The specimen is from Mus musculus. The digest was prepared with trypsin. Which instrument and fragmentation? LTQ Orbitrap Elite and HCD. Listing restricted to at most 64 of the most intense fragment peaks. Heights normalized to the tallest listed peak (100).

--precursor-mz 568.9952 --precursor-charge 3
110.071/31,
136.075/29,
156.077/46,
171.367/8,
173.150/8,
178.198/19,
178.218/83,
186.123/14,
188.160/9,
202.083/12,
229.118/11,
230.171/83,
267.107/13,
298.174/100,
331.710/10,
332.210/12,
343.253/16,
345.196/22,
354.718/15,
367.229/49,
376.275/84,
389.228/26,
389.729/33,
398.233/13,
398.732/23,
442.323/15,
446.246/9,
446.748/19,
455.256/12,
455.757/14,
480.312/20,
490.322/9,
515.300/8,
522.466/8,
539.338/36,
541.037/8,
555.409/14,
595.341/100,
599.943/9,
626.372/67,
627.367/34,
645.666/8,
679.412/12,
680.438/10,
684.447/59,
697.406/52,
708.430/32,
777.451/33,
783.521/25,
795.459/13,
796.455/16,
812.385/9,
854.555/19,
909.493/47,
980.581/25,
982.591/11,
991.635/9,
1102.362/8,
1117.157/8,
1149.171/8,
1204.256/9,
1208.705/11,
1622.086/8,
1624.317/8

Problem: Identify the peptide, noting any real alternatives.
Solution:
* (tmt)-HLDLSNVASYK(tmt): firm, 99%

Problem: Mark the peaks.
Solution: 110.071 = Imm-H, 136.075 = Imm-Y, 202.083 = internal-SN, 229.118 = internal-LD, 230.171 = cleaved tag, 298.174 = b3(2+), 354.718 = b4(2+), 367.229 = b1, 376.275 = y1, 389.228 = b5-H2O(2+), 398.233 = b5(2+), 446.246 = b6-H2O(2+), 455.256 = b6(2+), 455.757 = y6(2+), 480.312 = b2, 539.338 = y2, 595.341 = b3, 626.372 = y3, 697.406 = y4, 708.430 = b4, 777.451 = b5-H2O, 795.459 = b5, 909.493 = b6

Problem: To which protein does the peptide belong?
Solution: Protein kinase C and casein kinase substrate in neurons protein 2 (Pacsin2, Q9WVE8), residues 254 to 264.

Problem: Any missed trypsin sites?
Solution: The peptide contains none.